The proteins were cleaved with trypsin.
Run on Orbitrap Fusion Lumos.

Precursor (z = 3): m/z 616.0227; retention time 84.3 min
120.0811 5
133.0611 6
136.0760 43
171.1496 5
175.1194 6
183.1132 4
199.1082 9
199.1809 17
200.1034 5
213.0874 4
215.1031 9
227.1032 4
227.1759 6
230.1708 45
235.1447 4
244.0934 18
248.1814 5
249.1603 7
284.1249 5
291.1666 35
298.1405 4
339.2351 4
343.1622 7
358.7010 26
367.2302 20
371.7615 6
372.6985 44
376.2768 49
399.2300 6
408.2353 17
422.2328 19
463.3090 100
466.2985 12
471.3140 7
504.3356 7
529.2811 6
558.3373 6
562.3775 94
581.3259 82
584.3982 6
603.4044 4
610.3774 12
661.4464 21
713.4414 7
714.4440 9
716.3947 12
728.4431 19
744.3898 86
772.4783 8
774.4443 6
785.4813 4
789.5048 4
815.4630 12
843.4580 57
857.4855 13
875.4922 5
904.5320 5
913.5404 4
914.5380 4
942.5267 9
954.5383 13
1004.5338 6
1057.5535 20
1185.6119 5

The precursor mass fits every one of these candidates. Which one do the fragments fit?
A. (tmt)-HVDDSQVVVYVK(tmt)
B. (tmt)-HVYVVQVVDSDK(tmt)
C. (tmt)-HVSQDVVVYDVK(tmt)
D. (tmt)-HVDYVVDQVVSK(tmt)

Choice D, (tmt)-HVDYVVDQVVSK(tmt).

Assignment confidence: almost certain
Peaks accounted for:
* 136.08 = imm Y
* 215.10 = internal VD
* 230.17 = intact tag
* 244.09 = internal DQ
* 291.17 = b3(2+)
* 339.24 = a1
* 343.16 = internal VDQ
* 367.23 = b1
* 372.70 = b4(2+)
* 376.28 = y1
* 422.23 = b5(2+)
* 463.31 = y2
* 466.30 = b2
* 529.28 = b7(2+)
* 562.38 = y3
* 581.33 = b3
* 661.45 = y4
* 716.39 = a4
* 744.39 = b4
* 772.48 = y5-NH3
* 789.50 = y5
* 815.46 = a5
* 843.46 = b5
* 904.53 = y6
* 914.54 = a6
* 942.53 = b6
* 1057.55 = b7
* 1185.61 = b8